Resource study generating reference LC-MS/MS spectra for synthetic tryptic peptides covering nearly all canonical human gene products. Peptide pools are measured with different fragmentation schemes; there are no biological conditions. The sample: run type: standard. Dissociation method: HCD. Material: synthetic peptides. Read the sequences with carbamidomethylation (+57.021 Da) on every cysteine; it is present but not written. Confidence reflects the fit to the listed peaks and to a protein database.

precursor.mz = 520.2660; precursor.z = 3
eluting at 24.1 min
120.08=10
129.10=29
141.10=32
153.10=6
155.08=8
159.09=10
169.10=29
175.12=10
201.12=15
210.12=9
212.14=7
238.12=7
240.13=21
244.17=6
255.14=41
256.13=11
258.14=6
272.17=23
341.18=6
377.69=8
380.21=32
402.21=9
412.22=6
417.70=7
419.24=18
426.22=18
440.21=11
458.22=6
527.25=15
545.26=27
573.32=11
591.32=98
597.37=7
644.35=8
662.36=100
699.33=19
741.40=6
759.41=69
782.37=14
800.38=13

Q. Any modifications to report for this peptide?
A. No, there is none to report.

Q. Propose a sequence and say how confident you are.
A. KEAESPGTPAATFPR [almost certain, 99%]

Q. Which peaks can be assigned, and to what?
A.
imm F	120.08
int(PA-CO)	141.10
int(PG)	155.08
int(PA)	169.10
y1	175.12
y3 2+	210.12
b2-H2O	240.13
y2-NH3	255.14
b2	258.14
y2	272.17
int(TPAA)	341.18
y7 2+	380.21
y3-NH3	402.21
y3	419.24
b4-H2O	440.21
b4	458.22
b5-H2O	527.25
b5	545.26
y5-H2O	573.32
y5	591.32
y6-H2O	644.35
y6	662.36
b7	699.33
y7-H2O	741.40
y7	759.41
b8-H2O	782.37
b8	800.38

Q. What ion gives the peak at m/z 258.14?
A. m/z 258.14 is assigned as b2, that is, the first 2 residues (KE), charge 1+.

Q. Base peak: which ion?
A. The identity of the m/z 662.36 peak is y6: the last 6 residues (AATFPR), charge 1+.

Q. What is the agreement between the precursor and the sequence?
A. The calculated m/z comes out at 520.2669, for an error of -1.6 ppm.

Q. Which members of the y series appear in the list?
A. y1, y2, y3, y5, y6 and y7.